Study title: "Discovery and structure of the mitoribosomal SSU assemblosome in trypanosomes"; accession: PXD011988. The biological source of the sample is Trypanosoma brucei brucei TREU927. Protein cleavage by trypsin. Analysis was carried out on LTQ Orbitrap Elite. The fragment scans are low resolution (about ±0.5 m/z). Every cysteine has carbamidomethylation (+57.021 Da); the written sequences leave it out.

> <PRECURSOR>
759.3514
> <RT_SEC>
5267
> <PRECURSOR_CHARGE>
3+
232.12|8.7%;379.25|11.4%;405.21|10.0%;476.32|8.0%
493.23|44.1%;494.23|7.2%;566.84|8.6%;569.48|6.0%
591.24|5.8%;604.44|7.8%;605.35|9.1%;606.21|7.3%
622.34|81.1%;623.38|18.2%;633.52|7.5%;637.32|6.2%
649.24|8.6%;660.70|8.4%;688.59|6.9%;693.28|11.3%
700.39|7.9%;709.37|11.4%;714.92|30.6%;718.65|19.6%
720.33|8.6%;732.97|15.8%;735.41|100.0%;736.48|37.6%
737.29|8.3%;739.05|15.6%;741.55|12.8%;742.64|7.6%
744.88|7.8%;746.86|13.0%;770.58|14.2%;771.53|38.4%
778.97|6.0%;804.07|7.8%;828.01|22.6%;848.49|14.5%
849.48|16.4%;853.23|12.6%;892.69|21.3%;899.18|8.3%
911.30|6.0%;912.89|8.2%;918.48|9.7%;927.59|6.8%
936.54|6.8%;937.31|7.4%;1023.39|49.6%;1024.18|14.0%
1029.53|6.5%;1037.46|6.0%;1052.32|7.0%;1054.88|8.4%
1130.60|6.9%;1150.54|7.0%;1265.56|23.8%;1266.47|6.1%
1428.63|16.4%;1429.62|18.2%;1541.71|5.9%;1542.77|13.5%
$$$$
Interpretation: FAGEAN(deam)EESTLDYLLENFGR
Assignment confidence: 0.95
PTMs: deamidation on N6 | Molecular formula: C100H146N24O37 | Mass error: +1.9 ppm | Explained intensity: 65% | Backbone bonds with an ion: 14 of 19 | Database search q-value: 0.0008 | Protein: Uncharacterized protein (Tb10.70.7650, Q38CI0) | Position in protein: 449-468 | Organism: Trypanosoma brucei | Neutral mass: 2275.032 Da | Residues the ladder does not order: F1-A2, G3-E4, A5-N6, S9-T10, G19-R20
Assigned peaks:
mz,ion
735.41,y6
622.34,y5
1023.39,b18(2+)
493.23,y4
771.53,b14(2+)
736.48,y6+i
1265.56,b12
828.01,b15(2+)
892.69,b16(2+)
623.38,y5+i
1429.62,b13+i
849.48,b8
1428.63,b13
848.49,y7
379.25,y3
405.21,b4
605.35,y5-NH3
232.12,y2
566.84,b11-H2O(2+)
720.33,b7
604.44,y5-H2O
633.52,b12(2+)
494.23,y4+i
1150.54,b11
927.59,y16-H2O(2+)
1029.53,y18(2+)
1266.47,b12+i
778.97,y13(2+)
1037.46,b10
1541.71,b14
591.24,b6